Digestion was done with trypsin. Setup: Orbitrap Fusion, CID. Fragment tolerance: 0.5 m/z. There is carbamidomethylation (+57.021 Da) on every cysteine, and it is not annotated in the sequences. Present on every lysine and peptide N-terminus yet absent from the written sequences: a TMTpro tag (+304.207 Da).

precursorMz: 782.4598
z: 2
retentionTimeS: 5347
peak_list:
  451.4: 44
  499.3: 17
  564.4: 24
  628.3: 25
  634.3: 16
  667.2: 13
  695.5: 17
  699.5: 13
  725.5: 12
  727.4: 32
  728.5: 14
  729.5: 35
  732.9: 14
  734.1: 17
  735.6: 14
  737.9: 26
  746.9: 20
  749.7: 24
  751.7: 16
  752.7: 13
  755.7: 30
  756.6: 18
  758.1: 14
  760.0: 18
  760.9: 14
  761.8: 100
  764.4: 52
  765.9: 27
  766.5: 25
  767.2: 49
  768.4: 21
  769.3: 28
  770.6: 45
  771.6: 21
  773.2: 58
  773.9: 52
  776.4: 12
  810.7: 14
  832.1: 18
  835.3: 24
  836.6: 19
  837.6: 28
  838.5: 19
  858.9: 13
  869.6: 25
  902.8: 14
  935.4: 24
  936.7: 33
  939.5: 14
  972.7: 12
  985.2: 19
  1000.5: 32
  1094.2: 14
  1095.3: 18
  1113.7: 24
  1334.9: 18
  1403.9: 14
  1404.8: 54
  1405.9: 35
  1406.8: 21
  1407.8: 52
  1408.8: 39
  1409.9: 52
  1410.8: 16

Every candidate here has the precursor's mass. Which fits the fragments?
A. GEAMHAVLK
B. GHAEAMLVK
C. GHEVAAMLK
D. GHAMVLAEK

Candidate C.

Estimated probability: 99%
Assigned peaks:
y1: 451.4
y2: 564.4
y3: 695.5
y4: 766.5
y5: 837.6
y6: 936.7
b2: 499.3
b3: 628.3
b4: 727.4
b6: 869.6
b7: 1000.5
b8: 1113.7
parent-18(2+): 773.2
b4 isotope: 728.5
y5 isotope: 838.5